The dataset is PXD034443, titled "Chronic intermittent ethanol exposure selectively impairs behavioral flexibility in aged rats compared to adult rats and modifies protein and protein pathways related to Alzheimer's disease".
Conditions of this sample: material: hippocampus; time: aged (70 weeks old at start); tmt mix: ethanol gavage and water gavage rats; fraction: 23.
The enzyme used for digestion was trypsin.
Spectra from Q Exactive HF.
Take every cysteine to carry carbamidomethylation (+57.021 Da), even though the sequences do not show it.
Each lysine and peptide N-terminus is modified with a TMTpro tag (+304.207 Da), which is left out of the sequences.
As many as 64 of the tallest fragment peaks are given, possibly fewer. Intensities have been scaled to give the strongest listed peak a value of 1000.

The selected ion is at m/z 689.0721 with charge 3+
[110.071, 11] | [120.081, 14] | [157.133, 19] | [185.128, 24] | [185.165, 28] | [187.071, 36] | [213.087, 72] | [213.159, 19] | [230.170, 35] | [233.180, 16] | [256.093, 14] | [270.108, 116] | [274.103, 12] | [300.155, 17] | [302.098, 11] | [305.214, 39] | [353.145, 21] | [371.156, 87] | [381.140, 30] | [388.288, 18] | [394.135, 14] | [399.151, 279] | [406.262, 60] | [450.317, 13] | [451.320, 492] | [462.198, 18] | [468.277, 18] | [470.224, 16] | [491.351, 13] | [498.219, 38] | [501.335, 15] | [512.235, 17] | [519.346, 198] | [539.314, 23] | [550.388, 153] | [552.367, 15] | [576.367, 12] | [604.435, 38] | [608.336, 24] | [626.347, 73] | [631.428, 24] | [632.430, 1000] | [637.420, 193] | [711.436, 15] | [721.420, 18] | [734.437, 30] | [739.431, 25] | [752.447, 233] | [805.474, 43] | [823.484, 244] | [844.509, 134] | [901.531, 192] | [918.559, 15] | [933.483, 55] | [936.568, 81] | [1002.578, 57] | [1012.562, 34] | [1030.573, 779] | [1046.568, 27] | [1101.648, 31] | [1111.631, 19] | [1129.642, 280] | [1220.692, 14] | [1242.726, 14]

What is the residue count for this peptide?
Residue count: 14.

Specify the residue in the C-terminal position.
Lysine, symbol K.

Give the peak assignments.
y1	451.320
y2	550.388
y3	637.420
y4	752.447
y5	823.484
y6	936.568
b1	406.262
b2	519.346
b3	632.430
b5	844.509
b6	901.531
b7	1030.573
b8	1129.642
b9	1242.726
y4-H2O	734.437
y5-H2O	805.474
y6-H2O	918.559
b2-H2O	501.335
b7-H2O	1012.562
b8-H2O	1111.631
a2	491.351
a3	604.435
a7	1002.578
a8	1101.648
internal-IA-CO	157.133
internal-IA	185.128
internal-VI-CO	185.165
internal-GE	187.071
internal-PD	213.087
internal-VI	213.159
internal-ADS-H2O	256.093
internal-PDG	270.108
internal-ADS	274.103
internal-IAD	300.155
internal-DGE	302.098
internal-PDGE	399.151
internal-PDGEV	498.219
cleaved tag	305.214

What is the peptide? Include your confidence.
  TILPDGEVIADSVK - 99%

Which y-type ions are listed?
y1, y2, y3, y4, y5 and y6.